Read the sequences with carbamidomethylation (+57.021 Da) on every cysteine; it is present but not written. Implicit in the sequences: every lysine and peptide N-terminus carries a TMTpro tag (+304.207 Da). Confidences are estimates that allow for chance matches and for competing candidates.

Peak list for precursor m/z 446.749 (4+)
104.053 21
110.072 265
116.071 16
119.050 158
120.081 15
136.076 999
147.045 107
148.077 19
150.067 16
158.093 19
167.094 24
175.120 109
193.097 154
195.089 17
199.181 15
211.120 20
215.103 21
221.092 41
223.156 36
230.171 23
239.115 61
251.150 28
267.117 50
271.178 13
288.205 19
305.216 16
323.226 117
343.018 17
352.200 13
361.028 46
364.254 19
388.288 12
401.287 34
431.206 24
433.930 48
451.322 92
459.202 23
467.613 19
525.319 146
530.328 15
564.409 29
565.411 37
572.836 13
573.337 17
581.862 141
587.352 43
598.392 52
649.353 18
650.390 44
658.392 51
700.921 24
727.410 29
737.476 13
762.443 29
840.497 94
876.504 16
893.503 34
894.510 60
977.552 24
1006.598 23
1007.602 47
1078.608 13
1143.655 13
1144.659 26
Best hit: YGYTHLSAGELLR
Match confidence: confident
Elemental formula: C75[13C]7H127N19[15N]2O23
Calculated monoisotopic mass: 1782.9589 Da
Matched intensity: 56%
Bonds covered: 6 of 12
Organism: Mus musculus
Measured neutral mass: 1782.967 Da
Stretches of unproven order: Y1-S7
Matched peaks: Y immonium 136.076, H immonium 110.072, internal GY-CO 193.097, y1 175.120, y8-H2O 840.497, internal TH 239.115, y6 658.392, y5 587.352, internal GY 221.092, internal HL-CO 223.156, y3 401.287, y7-H2O 727.410, internal HL 251.150, y9-H2O 977.552, internal GYTH 459.202, internal TH-CO 211.120, y1-NH3 158.093, y2 288.205, tag ion 305.216, y4 530.328, internal THL 352.200, y2-NH3 271.178, y10-H2O 1078.608

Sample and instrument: The origin of the sample is Mus musculus. Recorded for this sample: material: medial prefrontal cortex. The digest was prepared with trypsin. These spectra were measured on Orbitrap Fusion Lumos.